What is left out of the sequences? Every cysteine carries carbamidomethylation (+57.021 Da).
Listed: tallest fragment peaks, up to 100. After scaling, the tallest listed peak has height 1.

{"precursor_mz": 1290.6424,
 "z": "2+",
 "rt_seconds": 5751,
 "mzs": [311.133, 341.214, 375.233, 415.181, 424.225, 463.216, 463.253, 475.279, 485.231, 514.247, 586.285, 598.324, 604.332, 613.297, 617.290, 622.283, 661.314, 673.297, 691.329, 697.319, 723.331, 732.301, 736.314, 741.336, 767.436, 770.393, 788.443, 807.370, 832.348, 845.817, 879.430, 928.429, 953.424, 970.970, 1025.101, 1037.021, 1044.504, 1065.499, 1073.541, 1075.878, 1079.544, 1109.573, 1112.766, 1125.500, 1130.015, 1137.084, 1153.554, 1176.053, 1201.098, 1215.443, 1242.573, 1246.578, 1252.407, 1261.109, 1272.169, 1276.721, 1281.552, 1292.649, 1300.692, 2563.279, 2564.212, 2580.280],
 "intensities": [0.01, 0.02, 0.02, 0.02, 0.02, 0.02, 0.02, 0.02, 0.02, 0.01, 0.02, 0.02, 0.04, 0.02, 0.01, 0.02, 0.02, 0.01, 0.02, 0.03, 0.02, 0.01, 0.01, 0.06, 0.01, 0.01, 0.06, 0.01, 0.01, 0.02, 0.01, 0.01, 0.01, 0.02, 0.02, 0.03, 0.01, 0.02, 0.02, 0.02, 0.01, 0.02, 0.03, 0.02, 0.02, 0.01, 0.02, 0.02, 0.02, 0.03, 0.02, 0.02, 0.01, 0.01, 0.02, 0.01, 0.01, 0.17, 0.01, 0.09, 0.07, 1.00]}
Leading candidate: FYLSEGFTVDFTNTAVAIETINK - 0.90
Mods: none
Matched intensity: 49%
From protein: Thyroxine-binding globulin (LOC106580072, A0A1S3NL72)
Residues: 180-202
Measured neutral mass: 2579.270 Da
Residues whose order the peaks leave open: F1-L3, S4-G6, F7-V9, D10-V16, A17-I18, T20-K23
Fragment ions: [(475.279, "y4"), (604.332, "y5"), (788.443, "y7"), (424.225, "b3"), (697.319, "b6"), (1044.504, "b9"), (622.283, "b5-18"), (2580.280, "precursor")]

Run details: Peptides were produced with trypsin as the protease. Note that the instrument was timsTOF Pro.